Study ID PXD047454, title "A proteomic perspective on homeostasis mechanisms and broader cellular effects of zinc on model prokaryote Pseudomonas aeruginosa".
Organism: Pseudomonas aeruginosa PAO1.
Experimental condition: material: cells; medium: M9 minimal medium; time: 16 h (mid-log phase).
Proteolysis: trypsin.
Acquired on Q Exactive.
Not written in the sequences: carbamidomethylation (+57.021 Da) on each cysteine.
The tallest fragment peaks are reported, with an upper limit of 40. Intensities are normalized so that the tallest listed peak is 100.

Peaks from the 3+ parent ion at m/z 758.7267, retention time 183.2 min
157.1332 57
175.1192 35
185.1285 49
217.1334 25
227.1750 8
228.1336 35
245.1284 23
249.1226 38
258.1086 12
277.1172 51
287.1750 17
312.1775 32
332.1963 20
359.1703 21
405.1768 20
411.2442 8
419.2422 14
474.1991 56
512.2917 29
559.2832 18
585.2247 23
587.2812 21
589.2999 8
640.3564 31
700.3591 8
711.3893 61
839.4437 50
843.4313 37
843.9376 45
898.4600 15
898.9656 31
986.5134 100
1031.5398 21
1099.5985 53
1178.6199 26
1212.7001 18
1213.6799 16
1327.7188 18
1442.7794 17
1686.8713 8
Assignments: a2 at 157.1332, y1 at 175.1192, b2 at 185.1285, internal PF-CO at 217.1334, internal LL at 227.1750, internal PF at 245.1284, internal FE-CO at 249.1226, internal EQ at 258.1086, internal FE at 277.1172, y2 at 312.1775, b3 at 332.1963, internal PFN at 359.1703, internal FEQ at 405.1768, y3 at 411.2442, internal PFND at 474.1991, y4 at 512.2917, internal PFNDL at 587.2812, b5 at 589.2999, y5 at 640.3564, y6 at 711.3893, y7 at 839.4437, y14++ at 843.4313, y14++ 13C at 843.9376, y15-H2O++ at 898.4600, y15-NH3++ at 898.9656, y8 at 986.5134, y9 at 1099.5985, y10 at 1212.7001, y11 at 1327.7188
ID: ALFEQPFNDLLFQAQTVHR
ID confidence: 99%
Formula: C105H156N28O29 | Share of listed intensity explained: 83% | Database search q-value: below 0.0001 | Protein match: Biotin synthase (bioB, Q9I618) | Protein positions: 20-38 | Organism: Pseudomonas aeruginosa | Neutral mass: 2273.158 Da | Order not fixed by the main ion series: A1-L2, E4-Q5, P6-N8